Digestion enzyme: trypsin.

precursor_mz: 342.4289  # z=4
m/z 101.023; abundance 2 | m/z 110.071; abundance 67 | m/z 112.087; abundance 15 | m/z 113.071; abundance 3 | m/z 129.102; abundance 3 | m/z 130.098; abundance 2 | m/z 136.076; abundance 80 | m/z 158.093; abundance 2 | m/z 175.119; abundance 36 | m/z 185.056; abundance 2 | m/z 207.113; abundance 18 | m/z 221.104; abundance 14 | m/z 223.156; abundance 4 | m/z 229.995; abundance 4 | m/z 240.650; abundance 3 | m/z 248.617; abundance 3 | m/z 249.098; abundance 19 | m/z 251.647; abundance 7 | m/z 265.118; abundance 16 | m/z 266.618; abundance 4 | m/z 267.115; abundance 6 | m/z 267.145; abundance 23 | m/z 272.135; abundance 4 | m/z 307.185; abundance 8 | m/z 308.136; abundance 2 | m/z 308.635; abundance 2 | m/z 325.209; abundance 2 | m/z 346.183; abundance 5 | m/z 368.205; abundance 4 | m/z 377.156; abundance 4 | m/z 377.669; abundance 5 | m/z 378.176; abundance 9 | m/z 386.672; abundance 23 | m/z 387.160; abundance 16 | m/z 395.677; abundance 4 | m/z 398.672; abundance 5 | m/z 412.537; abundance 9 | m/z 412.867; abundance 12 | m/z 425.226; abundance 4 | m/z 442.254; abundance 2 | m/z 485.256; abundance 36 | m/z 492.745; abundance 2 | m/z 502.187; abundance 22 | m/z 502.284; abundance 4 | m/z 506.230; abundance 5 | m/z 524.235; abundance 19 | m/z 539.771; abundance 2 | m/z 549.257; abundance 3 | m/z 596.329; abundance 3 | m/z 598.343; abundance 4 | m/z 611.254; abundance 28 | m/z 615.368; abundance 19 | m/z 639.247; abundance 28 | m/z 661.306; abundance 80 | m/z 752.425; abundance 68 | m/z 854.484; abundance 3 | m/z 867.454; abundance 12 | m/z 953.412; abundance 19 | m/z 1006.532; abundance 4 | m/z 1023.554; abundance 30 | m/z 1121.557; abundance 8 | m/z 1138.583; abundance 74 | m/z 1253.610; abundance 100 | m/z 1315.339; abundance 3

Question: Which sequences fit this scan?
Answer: {"IDDRDHLGNRR": "99%"}

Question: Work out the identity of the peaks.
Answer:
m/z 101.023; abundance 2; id unassigned | m/z 110.071; abundance 67; id Imm-H | m/z 112.087; abundance 15; id Imm-R-NH3 | m/z 113.071; abundance 3; id unassigned | m/z 129.102; abundance 3; id unassigned | m/z 130.098; abundance 2; id unassigned | m/z 136.076; abundance 80; id unassigned | m/z 158.093; abundance 2; id y1-NH3 | m/z 175.119; abundance 36; id y1 | m/z 185.056; abundance 2; id unassigned | m/z 207.113; abundance 18; id unassigned | m/z 221.104; abundance 14; id unassigned | m/z 223.156; abundance 4; id unassigned | m/z 229.995; abundance 4; id unassigned | m/z 240.650; abundance 3; id unassigned | m/z 248.617; abundance 3; id unassigned | m/z 249.098; abundance 19; id unassigned | m/z 251.647; abundance 7; id y4 2+ | m/z 265.118; abundance 16; id unassigned | m/z 266.618; abundance 4; id unassigned | m/z 267.115; abundance 6; id unassigned | m/z 267.145; abundance 23; id unassigned | m/z 272.135; abundance 4; id internal DR | m/z 307.185; abundance 8; id unassigned | m/z 308.136; abundance 2; id unassigned | m/z 308.635; abundance 2; id unassigned | m/z 325.209; abundance 2; id unassigned | m/z 346.183; abundance 5; id unassigned | m/z 368.205; abundance 4; id y6-NH3 2+ | m/z 377.156; abundance 4; id unassigned | m/z 377.669; abundance 5; id unassigned | m/z 378.176; abundance 9; id unassigned | m/z 386.672; abundance 23; id unassigned | m/z 387.160; abundance 16; id internal DDR | m/z 395.677; abundance 4; id unassigned | m/z 398.672; abundance 5; id unassigned | m/z 412.537; abundance 9; id unassigned | m/z 412.867; abundance 12; id unassigned | m/z 425.226; abundance 4; id y7-H2O 2+ | m/z 442.254; abundance 2; id unassigned | m/z 485.256; abundance 36; id y4-NH3 | m/z 492.745; abundance 2; id unassigned | m/z 502.187; abundance 22; id internal DDRD | m/z 502.284; abundance 4; id y4 | m/z 506.230; abundance 5; id unassigned | m/z 524.235; abundance 19; id unassigned | m/z 539.771; abundance 2; id unassigned | m/z 549.257; abundance 3; id unassigned | m/z 596.329; abundance 3; id unassigned | m/z 598.343; abundance 4; id y5-NH3 | m/z 611.254; abundance 28; id unassigned | m/z 615.368; abundance 19; id y5 | m/z 639.247; abundance 28; id unassigned | m/z 661.306; abundance 80; id unassigned | m/z 752.425; abundance 68; id y6 | m/z 854.484; abundance 3; id unassigned | m/z 867.454; abundance 12; id y7 | m/z 953.412; abundance 19; id unassigned | m/z 1006.532; abundance 4; id y8-NH3 | m/z 1023.554; abundance 30; id y8 | m/z 1121.557; abundance 8; id y9-NH3 | m/z 1138.583; abundance 74; id y9 | m/z 1253.610; abundance 100; id y10 | m/z 1315.339; abundance 3; id unassigned